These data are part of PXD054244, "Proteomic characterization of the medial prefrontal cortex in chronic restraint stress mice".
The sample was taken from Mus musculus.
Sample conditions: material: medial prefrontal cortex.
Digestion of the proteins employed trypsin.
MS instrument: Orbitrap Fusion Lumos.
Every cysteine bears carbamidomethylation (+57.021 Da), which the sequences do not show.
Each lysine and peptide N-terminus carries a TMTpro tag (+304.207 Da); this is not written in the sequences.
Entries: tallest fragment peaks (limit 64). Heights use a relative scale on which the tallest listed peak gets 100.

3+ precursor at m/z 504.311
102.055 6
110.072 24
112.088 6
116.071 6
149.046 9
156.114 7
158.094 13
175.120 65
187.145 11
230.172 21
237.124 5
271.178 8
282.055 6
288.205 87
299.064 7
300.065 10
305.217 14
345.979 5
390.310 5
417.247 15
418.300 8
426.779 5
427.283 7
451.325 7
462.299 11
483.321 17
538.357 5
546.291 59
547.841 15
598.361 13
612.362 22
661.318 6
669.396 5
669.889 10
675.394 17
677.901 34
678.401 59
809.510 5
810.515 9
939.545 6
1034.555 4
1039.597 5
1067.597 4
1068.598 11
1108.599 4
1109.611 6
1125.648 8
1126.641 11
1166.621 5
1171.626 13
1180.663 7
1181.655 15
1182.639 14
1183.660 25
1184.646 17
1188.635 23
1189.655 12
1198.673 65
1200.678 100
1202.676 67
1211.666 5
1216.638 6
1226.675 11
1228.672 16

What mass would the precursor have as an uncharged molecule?
1509.911 Da. Working: subtract the proton mass 1.00728 from the m/z, then multiply by 3.

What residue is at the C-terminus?
Arginine, R.

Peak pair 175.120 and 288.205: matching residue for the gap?
Observed 113.085, residue mass 113.084, matched to leucine or isoleucine (L/I).

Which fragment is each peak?
175.120	y1
288.205	y2
417.247	y3
546.291	y4
661.318	y5
418.300	b1
483.321	b3²⁺
547.841	b4²⁺
612.362	b5²⁺
158.094	y1-NH3
271.178	y2-NH3
102.055	imm. E
112.088	imm. R-NH3
305.217	cleaved tag

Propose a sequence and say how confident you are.
LKDEEIR
Reliability: 99%

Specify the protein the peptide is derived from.
Cullin-2 (Cul2, Q9D4H8), residues 243 to 249.

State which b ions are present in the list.
b1, b3, b4 and b5.